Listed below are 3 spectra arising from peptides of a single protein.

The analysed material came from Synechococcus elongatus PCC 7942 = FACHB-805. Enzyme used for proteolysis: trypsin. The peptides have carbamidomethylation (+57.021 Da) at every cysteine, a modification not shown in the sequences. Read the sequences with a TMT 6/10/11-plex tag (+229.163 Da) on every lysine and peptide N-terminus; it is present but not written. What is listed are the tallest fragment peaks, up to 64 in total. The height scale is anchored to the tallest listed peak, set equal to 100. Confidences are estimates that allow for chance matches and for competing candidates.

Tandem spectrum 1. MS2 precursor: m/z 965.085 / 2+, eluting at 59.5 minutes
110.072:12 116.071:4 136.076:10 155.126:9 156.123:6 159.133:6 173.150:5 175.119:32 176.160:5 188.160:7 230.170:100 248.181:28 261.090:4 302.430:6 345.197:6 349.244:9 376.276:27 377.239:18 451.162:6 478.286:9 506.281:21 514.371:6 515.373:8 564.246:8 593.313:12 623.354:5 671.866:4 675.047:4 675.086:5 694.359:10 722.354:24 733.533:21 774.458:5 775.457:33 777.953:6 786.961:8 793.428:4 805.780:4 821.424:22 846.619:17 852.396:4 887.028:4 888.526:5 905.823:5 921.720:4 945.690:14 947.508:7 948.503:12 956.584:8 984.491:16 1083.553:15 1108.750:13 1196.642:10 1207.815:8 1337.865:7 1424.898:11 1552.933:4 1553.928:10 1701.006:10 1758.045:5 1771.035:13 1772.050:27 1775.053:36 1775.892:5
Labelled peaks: 230.170 is cleaved tag | 376.276 is y1+ | 722.354 is b4+ | 821.424 is b5+ | 506.281 is b2+ | 733.533 is y2+ | 377.239 is b1+ | 846.619 is y3+ | 984.491 is b6+ | 1083.553 is b7+ | 945.690 is y4+ | 1108.750 is y5+ | 593.313 is b3+ | 694.359 is a4+ | 1196.642 is b8+ | 136.076 is imm. Y | 478.286 is a2+ | 349.244 is a1+ | 1207.815 is y6+ | 1552.933 is y9+ | 793.428 is a5+
Peptide: FESEVYVLKK
Assignment confidence: confident, 99%

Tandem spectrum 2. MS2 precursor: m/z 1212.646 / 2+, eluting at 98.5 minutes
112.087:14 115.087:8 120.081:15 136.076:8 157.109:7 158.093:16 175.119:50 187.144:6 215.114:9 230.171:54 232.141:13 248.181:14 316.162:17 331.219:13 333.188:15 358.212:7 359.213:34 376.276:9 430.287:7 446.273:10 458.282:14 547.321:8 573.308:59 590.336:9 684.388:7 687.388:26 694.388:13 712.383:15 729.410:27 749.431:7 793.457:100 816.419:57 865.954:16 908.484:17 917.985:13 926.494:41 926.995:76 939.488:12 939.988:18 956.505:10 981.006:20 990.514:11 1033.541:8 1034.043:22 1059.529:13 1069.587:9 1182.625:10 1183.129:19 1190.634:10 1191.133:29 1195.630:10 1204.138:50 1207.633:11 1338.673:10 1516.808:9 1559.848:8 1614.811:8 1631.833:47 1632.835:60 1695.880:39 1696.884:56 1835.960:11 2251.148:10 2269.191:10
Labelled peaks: 793.457 is y7+ | 926.995 is y16++ M+1 | 1632.835 is b12+ M+1 | 573.308 is b3+ | 816.419 is b12++ | 1696.884 is y15+ M+1 | 230.171 is cleaved tag | 1204.138 is precursor-NH3++ | 175.119 is y1+ | 1631.833 is b12+ | 926.494 is y16++ | 1695.880 is y15+ | 359.213 is b1+ | 729.410 is b4+ | 981.006 is b15-H2O++ | 939.988 is b14++ M+1 | 908.484 is y8+ | 316.162 is y3-NH3+ | 865.954 is b13++ | 158.093 is y1-NH3+ | 712.383 is b4-NH3+ | 120.081 is imm. F | 333.188 is y3+ | 112.087 is imm. R-NH3 | 458.282 is b2+ | 331.219 is a1+ | 917.985 is y16-NH3++ | 694.388 is y6+ | 232.141 is y2+ | 939.488 is b14++ | 1207.633 is y11+ | 1338.673 is y12+ | 446.273 is y4+ | 956.505 is b6-NH3+ | 1069.587 is b7-NH3+ | 1516.808 is b11+ | 215.114 is y2-NH3+ | 547.321 is y5+ | 1614.811 is b12-NH3+ | 1033.541 is y18++ | 157.109 is y1-H2O+ | 430.287 is a2+ | 358.212 is int. PFL
Peptide: EVDRPFLMAVEDVFTITGR
Assignment confidence: confident, 99%

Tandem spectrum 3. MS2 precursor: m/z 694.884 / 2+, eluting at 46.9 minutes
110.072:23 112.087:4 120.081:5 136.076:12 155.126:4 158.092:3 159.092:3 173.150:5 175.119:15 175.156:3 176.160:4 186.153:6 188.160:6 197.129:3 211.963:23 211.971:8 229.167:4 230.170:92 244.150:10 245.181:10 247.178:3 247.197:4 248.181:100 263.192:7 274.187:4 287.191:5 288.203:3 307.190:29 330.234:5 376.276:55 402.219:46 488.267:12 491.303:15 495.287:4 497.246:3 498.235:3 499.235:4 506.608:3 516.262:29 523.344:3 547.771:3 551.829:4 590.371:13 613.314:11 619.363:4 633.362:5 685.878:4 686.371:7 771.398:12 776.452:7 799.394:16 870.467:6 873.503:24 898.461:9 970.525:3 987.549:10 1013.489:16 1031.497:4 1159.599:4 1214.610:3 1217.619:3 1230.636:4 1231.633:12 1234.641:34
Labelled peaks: 230.170 is cleaved tag | 376.276 is y1+ | 402.219 is b2+ | 516.262 is b3+ | 873.503 is y5+ | 1013.489 is b7+ | 799.394 is b5+ | 491.303 is y2+ | 590.371 is y3+ | 771.398 is a5+ | 488.267 is a3+ | 613.314 is b4+ | 987.549 is y6+ | 898.461 is b6+ | 776.452 is y4+ | 686.371 is precursor-NH3++ | 870.467 is a6+ | 287.191 is b1+ | 499.235 is b3-NH3+ | 685.878 is precursor-H2O++ | 498.235 is int. PWVD | 159.092 is imm. W | 970.525 is y6-NH3+
Peptide: GDNPWVDK
Assignment confidence: confident, 99%

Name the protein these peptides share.
Elongation factor Tu (tuf, P33171).

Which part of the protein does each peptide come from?
GDNPWVDK (191-198), EVDRPFLMAVEDVFTITGR (216-234), FESEVYVLKK (315-324).

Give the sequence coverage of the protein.
They cover 9% of the protein, 37 of its 409 residues.